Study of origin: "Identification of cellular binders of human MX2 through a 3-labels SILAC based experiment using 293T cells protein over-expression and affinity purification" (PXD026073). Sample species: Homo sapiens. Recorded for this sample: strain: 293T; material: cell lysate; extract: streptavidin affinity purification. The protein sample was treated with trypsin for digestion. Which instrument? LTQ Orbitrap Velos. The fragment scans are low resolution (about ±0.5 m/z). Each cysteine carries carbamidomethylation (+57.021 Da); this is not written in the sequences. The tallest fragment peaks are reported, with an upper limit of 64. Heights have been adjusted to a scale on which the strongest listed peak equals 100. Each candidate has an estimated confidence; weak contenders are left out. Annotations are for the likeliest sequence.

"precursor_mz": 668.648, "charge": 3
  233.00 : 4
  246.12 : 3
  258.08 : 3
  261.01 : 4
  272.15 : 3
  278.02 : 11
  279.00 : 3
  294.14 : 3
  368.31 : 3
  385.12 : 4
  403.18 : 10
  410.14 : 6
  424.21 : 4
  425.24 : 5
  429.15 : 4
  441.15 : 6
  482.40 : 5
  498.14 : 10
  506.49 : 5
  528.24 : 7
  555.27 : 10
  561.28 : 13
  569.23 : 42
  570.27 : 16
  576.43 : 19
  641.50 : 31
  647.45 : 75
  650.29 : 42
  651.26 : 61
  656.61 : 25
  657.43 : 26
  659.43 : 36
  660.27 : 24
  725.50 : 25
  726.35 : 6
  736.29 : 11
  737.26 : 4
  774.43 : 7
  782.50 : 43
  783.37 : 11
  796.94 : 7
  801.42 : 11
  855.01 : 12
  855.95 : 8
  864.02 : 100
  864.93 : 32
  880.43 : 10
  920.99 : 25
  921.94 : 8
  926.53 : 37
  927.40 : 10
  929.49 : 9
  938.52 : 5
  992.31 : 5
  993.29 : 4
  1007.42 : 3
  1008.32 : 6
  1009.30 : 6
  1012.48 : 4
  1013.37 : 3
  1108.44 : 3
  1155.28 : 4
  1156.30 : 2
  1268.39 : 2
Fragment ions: 258.08 y2-NH3 | 261.01 b2-NH3 | 278.02 b2 | 403.18 y3 | 424.21 b3-NH3 | 425.24 y7^2+ | 441.15 b3 | 555.27 b4 | 569.23 b9-H2O^2+ | 576.43 y14^3+ | 725.50 y12^2+ | 736.29 y6 | 737.26 y6 isotope | 782.50 y13^2+ | 801.42 b13^2+ | 855.01 y14-H2O^2+ | 864.02 y14^2+ | 929.49 b15^2+ | 992.31 b8 | 993.29 b8 isotope | 1012.48 y8 | 1013.37 y8 isotope | 1268.39 b10
Likeliest peptide: YNYNSHNVYIM(+15.99)ADKQK
Match confidence: 0.99
Close rivals: n/a
Modified residues: oxidation on M11; Theoretical neutral mass: 2002.9207 Da; Intensity explained: 37%; Backbone bonds with an ion: 8 of 15; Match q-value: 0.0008; From protein: Green fluorescent protein (GFP, P42212); Neutral mass: 2002.922 Da; Termini: one end was not made by the enzyme